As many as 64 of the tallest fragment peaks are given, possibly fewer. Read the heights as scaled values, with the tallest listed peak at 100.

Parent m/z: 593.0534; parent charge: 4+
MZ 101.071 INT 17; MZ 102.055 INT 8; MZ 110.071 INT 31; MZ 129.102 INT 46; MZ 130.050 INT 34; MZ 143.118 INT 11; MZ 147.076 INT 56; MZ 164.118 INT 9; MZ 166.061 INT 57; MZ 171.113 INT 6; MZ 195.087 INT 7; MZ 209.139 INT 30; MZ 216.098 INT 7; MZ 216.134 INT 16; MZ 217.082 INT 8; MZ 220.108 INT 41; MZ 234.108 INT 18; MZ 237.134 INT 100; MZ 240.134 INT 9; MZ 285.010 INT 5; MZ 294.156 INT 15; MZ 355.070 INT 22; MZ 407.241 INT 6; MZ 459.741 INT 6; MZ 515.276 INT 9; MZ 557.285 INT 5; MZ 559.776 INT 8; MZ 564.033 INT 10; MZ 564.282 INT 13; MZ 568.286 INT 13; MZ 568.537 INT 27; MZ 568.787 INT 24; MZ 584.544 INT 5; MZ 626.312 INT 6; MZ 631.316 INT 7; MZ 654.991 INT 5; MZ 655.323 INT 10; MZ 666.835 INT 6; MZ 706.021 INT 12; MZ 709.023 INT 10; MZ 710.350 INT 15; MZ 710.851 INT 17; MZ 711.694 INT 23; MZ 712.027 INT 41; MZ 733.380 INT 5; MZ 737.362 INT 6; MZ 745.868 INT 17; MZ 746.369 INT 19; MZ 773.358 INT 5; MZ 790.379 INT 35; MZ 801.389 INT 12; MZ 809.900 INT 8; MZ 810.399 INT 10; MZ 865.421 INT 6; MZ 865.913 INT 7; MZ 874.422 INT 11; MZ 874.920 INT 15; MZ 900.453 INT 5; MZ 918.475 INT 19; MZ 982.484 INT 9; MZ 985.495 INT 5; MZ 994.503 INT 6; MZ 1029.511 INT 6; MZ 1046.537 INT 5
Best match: VHGLSKEQASASGAQKGRTQGGSQ
Certainty: 99%
PTMs: none
Precursor error: +0.1 ppm
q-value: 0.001
Organism: Homo sapiens
Measured neutral mass: 2368.184 Da
Termini: one end was not made by the enzyme
Order not fixed by the main ion series: S5-K6, S12-A14, G17-G22
Fragment matches: 237.134 b2; 147.076 y1; 712.027 y22^3 isotope; 790.379 y8; 130.050 y1-NH3; 110.071 H immonium; 209.139 a2; 568.537 y23^4 isotope; 568.787 y23^4 2nd isotope; 711.694 y22^3; 918.475 y9; 746.369 y16^2 isotope; 234.108 y2; 710.851 y15^2 isotope; 101.071 Q immonium; 745.868 y16^2; 216.134 internal SK; 710.350 y15^2; 874.920 y18^2 isotope; 294.156 b3; 568.286 y23^4; 801.389 y17-NH3^2; 874.422 y18^2; 143.118 internal GL-CO; 810.399 y17^2 isotope; 655.323 y20^3 isotope; 102.055 E immonium; 809.900 y17^2; 217.082 y2-NH3; 216.098 y2-H2O; 195.087 internal HG; 631.316 y13^2; 865.913 y18-NH3^2; 407.241 b4; 171.113 internal GL; 666.835 y14^2; 459.741 y9^2; 865.421 y18-H2O^2; 737.362 y16-NH3^2; 1029.511 y10-NH3; 773.358 y8-NH3; 654.991 y20^3; 1046.537 y10

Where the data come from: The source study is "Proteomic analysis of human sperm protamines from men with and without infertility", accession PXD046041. The biological material was derived from Homo sapiens. The sample: material: sperm; extract: acid-extracted protamines, gel bands of protamine 1 and 2. The digesting enzyme was chymotrypsin. The experiment used Orbitrap Fusion Lumos as its mass spectrometer.